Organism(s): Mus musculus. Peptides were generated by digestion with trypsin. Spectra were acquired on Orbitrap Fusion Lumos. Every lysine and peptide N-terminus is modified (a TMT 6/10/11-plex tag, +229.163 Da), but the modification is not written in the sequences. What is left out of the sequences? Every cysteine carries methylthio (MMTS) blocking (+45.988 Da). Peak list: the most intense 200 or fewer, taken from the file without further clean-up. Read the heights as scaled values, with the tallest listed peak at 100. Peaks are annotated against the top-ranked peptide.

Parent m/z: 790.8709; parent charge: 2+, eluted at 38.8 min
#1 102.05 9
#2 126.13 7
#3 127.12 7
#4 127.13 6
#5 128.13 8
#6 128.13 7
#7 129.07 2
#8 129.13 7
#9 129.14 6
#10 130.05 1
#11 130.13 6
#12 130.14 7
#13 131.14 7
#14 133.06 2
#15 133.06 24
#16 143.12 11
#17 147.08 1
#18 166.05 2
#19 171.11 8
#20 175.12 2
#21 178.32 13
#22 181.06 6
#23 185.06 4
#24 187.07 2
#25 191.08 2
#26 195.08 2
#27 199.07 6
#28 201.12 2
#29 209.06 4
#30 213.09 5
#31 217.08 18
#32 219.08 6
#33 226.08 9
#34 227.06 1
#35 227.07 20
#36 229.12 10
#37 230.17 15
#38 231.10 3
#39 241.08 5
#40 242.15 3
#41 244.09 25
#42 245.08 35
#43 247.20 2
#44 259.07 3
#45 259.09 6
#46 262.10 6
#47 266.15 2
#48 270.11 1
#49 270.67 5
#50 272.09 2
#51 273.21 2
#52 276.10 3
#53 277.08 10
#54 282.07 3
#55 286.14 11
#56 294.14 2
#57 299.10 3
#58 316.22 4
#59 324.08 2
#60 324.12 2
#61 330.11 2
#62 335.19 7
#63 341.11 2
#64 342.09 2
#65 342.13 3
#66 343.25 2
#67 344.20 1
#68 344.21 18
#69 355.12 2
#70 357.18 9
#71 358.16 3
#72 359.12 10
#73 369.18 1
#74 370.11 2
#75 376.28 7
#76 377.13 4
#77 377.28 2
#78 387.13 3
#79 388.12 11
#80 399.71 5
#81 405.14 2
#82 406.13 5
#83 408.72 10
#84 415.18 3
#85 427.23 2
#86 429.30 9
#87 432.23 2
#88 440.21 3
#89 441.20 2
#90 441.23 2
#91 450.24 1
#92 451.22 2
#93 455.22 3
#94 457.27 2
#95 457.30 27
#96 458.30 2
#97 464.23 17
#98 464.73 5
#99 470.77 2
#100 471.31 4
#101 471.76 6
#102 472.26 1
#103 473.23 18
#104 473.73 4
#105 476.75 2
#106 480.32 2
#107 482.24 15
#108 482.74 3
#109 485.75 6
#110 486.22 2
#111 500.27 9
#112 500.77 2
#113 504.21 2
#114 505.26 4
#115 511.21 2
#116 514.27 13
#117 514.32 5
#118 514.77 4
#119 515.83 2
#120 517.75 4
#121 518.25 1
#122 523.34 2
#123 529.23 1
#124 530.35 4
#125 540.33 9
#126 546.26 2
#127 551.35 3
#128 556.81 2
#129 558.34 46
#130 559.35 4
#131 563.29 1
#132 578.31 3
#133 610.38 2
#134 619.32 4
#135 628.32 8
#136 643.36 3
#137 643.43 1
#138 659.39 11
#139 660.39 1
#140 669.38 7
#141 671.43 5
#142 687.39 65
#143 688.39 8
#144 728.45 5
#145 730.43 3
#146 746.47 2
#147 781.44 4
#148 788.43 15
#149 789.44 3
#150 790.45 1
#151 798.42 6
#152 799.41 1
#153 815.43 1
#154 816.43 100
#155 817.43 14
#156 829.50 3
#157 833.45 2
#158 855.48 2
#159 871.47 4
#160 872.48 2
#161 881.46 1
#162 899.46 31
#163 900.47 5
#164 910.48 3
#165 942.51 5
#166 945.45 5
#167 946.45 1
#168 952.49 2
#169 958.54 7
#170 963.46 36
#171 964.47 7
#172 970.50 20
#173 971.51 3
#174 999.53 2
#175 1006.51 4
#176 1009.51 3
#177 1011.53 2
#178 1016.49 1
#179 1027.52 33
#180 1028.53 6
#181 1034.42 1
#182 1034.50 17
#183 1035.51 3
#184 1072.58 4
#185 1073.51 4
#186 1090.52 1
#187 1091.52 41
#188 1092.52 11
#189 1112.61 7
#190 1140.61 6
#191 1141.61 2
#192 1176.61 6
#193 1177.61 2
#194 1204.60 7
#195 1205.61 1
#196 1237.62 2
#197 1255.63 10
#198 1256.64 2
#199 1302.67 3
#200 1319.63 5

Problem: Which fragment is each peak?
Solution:
  102.05 immonium E
  126.13 tag reporter
  127.12 tag reporter
  127.13 tag reporter
  128.13 tag reporter
  128.13 tag reporter
  129.07 int AG
  129.13 tag reporter
  129.14 tag reporter
  130.13 tag reporter
  130.14 tag reporter
  131.14 tag reporter
  133.06 y1
  143.12 int GL-28
  171.11 int GL
  191.08 int M[+15.9949]A-28
  201.12 int LD-28
  213.09 int TE-18
  219.08 int M[+15.9949]A
  229.12 int LD
  230.17 tag ion
  231.10 int TE
  241.08 int EE-18
  242.15 int AGL
  244.09 y2-18
  245.08 y2-17
  259.07 int EM[+15.9949]-18
  259.09 int EE
  262.10 y2
  276.10 int M[+15.9949]AG
  277.08 int EM[+15.9949]
  286.14 int GLD
  316.22 a1
  344.21 b1
  357.18 int AGLD
  358.16 int LDE
  359.12 y3-18
  377.13 y3
  388.12 int EEM[+15.9949]-18
  405.14 int EM[+15.9949]AG
  406.13 int EEM[+15.9949]
  415.18 int GLDE
  429.30 a2
  457.30 b2
  458.30 b2 isotope
  529.23 y5-18
  530.35 a3
  540.33 b3-18
  558.34 b3
  559.35 b3 isotope
  659.39 a4
  660.39 a4 isotope
  669.38 b4-18
  687.39 b4
  688.39 b4 isotope
  788.43 a5
  789.44 a5 isotope
  790.45 a5 2nd isotope
  798.42 b5-18
  816.43 b5
  817.43 b5 isotope
  899.46 b6-64
  900.47 b6-64 isotope
  945.45 b6-18
  946.45 b6-18 isotope
  963.46 b6
  964.47 b6 isotope
  970.50 b7-64
  971.51 b7-64 isotope
  1006.51 a7
  1016.49 b7-18
  1027.52 b8-64
  1028.53 b8-64 isotope
  1034.50 b7
  1035.51 b7 isotope
  1073.51 b8-18
  1091.52 b8
  1092.52 b8 isotope
  1140.61 b9-64
  1141.61 b9-64 isotope
  1176.61 a9
  1177.61 a9 isotope
  1204.60 b9
  1205.61 b9 isotope
  1255.63 b10-64
  1256.64 b10-64 isotope
  1319.63 b10

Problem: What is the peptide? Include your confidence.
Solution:
1) NLTEEM[+15.9949]AGLDEN | 99%

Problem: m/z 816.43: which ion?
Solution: The ion b5 accounts for m/z 816.43: the first 5 residues (NLTEE), charge 1+.

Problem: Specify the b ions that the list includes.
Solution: b1, b2, b3, b4, b5, b6, b7, b8, b9 and b10.

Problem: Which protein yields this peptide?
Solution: Myosin-4 (Myh4, Q5SX39), residues 981 to 992; the same sequence is also encoded elsewhere (other genes: 1).